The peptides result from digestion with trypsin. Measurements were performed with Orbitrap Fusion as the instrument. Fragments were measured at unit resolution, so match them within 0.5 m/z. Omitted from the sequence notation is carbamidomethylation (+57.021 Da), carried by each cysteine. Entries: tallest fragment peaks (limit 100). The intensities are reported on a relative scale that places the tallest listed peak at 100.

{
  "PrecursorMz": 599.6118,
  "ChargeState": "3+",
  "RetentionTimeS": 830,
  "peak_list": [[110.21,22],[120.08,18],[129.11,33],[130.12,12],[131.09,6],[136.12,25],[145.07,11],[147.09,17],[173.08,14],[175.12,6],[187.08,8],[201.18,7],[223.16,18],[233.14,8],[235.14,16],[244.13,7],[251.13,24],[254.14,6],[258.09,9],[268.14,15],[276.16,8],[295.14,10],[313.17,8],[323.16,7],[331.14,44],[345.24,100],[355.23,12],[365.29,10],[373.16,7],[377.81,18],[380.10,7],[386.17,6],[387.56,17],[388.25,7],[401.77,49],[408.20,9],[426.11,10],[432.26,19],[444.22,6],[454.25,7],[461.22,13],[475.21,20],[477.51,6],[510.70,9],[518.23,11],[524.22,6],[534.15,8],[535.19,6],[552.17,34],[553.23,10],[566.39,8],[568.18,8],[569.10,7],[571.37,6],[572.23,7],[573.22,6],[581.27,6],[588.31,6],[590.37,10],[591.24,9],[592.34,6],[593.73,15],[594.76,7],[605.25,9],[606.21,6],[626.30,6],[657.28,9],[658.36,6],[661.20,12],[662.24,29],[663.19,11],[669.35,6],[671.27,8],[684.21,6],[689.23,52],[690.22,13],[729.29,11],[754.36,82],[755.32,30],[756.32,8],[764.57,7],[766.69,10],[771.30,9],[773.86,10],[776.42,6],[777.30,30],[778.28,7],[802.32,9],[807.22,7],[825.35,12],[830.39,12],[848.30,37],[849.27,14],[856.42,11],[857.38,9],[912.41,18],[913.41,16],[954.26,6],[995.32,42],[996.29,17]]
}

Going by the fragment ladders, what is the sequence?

In neutral form, the 3+ precursor at m/z 599.6118 has a mass of 1795.814 Da.

The y ladder begins at 19.018 (water plus a proton) and is read from the C-terminus:
y1 147.09: +128.07 = K/Q
y2 276.16: +129.07 = E
y4 461.22: +185.06 = a gap, perhaps A + N, or G + K/Q
y5 518.23: +57.01 = G
y6 605.25: +87.02 = S
y7 662.24: +56.99 = G
y8 777.30: +115.06 = D
y9 848.30: +71.00 = A
y10 995.32: +147.02 = F
How far from the last y ion to MH+? 801.50 = an open gap

The b-ion series, read from the N-terminus, with a start of 1.007 (one proton):
b2 251.13: +250.12 = a gap, perhaps H + L/I, or S + Y
b3 380.10: +128.97 = E
b5 552.17: +172.07 = a gap, perhaps A + T, or D + G
b6 689.23: +137.06 = H
b7 802.32: +113.09 = L/I

Putting the steps together: [250.12]E[172.07]HLFADGSG[185.06]E(K/Q). This is not a full sequence. I and L are not distinguished.

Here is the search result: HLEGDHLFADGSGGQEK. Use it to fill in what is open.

HL weighs 250.143, for the gap of 250.12.
GD weighs 172.048, for the gap of 172.07.
GQ weighs 185.080, for the gap of 185.06.
Total: 1795.813 Da calculated, 1795.814 Da from the precursor.

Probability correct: 99%
Matched peaks:
147.09: y1
276.16: y2
461.22: y4
518.23: y5
605.25: y6
662.24: y7
777.30: y8
848.30: y9
995.32: y10
773.86: y15^2
830.39: y16^2
251.13: b2
380.10: b3
552.17: b5
689.23: b6
345.24: b6^2
802.32: b7
401.77: b7^2
475.21: b8^2
510.70: b9^2
568.18: b10^2
129.11: y1-18
258.09: y2-18
386.17: y3-18
444.22: y4-17
534.15: b5-18
671.27: b6-18
223.16: a2
524.22: a5
661.20: a6
593.73: precursor-18^3
120.08: Imm-F
553.23: b5+i
663.19: y7+i
690.22: b6+i
778.28: y8+i
849.27: y9+i
996.29: y10+i